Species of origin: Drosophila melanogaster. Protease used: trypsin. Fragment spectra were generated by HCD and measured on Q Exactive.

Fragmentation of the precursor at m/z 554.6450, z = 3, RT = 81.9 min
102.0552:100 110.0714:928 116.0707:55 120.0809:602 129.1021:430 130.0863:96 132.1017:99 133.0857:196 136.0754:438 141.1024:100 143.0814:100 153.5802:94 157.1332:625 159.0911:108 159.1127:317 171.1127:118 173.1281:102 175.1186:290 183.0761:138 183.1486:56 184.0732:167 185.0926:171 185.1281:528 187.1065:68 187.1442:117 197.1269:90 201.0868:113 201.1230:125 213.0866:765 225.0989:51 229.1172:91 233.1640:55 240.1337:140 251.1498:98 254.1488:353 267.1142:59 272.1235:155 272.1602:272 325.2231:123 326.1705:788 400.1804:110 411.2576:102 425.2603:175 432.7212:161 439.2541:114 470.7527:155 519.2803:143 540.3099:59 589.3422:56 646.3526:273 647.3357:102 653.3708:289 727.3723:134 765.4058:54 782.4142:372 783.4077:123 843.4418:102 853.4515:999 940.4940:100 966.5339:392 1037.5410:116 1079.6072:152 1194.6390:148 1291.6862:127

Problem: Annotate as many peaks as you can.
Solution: 175.1186 (y1 +R), 425.2603 (y3 +HL), 653.3708 (y5 +VE), 782.4142 (y6 +E), 853.4515 (y7 +A), 966.5339 (y8 +L), 540.3099 (y9 2+ +L), 1194.6390 (y10 +D), 1291.6862 (y11 +P), 646.3526 (y11 2+), 185.1281 (b2 +LA), 272.1602 (b3 +S), 254.1488 (b3-H2O), 157.1332 (a2), 159.1127 (int(SV-CO)), 183.0761 (int(AE-H2O)), 185.0926 (int(PD-CO)), 187.1065 (int(SV)), 197.1269 (int(VP)), 201.0868 (int(AE)), 201.1230 (int(DL-CO)), 213.0866 (int(PD)), 229.1172 (int(DL)), 251.1498 (int(HL)), 326.1705 (int(PDL)), 439.2541 (int(PDLL)), 102.0552 (imm(E)), 110.0714 (imm(H))

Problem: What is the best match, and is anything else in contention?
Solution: LASVPDLLAEVEHLR
Est. probability: 0.99
Lower-ranked matches: none

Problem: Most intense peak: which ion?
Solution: m/z 853.4515 is y7: the last 7 residues (AEVEHLR), charge 1+.